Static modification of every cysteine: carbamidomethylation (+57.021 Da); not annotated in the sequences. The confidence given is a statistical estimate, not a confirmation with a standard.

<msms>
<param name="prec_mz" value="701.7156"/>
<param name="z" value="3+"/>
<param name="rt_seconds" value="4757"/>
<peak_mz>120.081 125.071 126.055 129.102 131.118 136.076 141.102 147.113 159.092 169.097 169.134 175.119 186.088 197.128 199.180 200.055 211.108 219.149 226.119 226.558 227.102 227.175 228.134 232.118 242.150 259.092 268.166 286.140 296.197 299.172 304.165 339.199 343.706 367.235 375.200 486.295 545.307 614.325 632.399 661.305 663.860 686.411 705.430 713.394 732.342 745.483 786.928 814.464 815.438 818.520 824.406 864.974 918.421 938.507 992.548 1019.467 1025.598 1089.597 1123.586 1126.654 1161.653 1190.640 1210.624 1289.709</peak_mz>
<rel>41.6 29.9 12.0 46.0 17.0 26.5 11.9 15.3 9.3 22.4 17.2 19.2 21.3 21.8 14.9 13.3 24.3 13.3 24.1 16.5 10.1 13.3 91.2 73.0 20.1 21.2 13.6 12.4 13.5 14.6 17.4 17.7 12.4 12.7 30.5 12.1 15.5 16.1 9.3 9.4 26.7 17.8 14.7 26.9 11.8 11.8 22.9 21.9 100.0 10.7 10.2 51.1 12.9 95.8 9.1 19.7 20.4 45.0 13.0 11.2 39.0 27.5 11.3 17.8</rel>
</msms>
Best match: VQFVGFVVSPIEDGRGQIR
Assignment confidence: 0.99
PTMs: none; Matched intensity: 41%; Bonds covered: 9 of 18; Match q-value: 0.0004; Protein's organism: Fervidobacterium pennivorans
Fragment annotation: [(815.438, "y15++"), (938.507, "y17++"), (228.134, "b2"), (864.974, "y16++"), (120.081, "Imm-F"), (375.200, "b3"), (713.394, "y13++"), (663.860, "y12++"), (211.108, "b2-NH3"), (786.928, "y14++"), (175.119, "y1"), (686.411, "y6"), (304.165, "int(FVG)"), (614.325, "y11++"), (1123.586, "y10-NH3"), (343.706, "y6++"), (1210.624, "y11-NH3")]
Probable second peptide in the scan: IQGMDIIIVTTAK (2+, m/z 701.90): y1 147.113, b2 242.150, b3 299.172, y6 632.399, y7 745.483, y11 1161.653, y12 1289.709

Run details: Sample: Fervidobacterium pennivorans DSM 9078. Sample conditions: strain: DSM 9078; genome: CP003260. Protein digestion was performed with trypsin. Spectra were acquired on Orbitrap Exploris 480.